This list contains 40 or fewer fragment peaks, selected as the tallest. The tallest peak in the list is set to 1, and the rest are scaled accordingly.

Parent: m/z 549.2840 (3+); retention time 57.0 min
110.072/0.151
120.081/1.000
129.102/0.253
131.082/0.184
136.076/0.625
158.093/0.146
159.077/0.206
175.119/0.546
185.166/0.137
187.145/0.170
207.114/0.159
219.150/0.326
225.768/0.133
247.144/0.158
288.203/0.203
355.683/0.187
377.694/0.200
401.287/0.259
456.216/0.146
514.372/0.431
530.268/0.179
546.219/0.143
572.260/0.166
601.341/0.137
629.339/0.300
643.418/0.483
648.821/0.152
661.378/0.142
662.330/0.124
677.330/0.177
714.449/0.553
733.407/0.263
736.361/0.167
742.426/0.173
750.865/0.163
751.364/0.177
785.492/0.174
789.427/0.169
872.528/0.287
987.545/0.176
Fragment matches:
  131.082 a(2)
  158.093 y(1)-NH3
  159.077 b(2)
  175.119 y(1)
  288.203 y(2)
  401.287 y(3)
  514.372 y(4)
  546.219 b(6)
  643.418 y(5)
  714.449 y(6)
  785.492 y(7)
  872.528 y(8)
  987.545 y(9)
Peptide candidates: {"ASDSANLDSAAELLLR": "toss-up", "ASDSANLDSAAELLIR": "toss-up"}
Further peaks fit a co-eluting peptide: RSTGQVLLQLLEMR (3+), giving b(5) 530.268, b(6) 629.339, b(7) 742.426, y(6) 789.427

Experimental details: Species: Triticum aestivum. The sample: material: protoplasts; genotype: transient expression of TaSGT1-GFP; treatment: bait TaSGT1-GFP; time: 16 h after transfection; extract: immunoprecipitation eluate. Digestion protease: trypsin. Precursors were fragmented using HCD.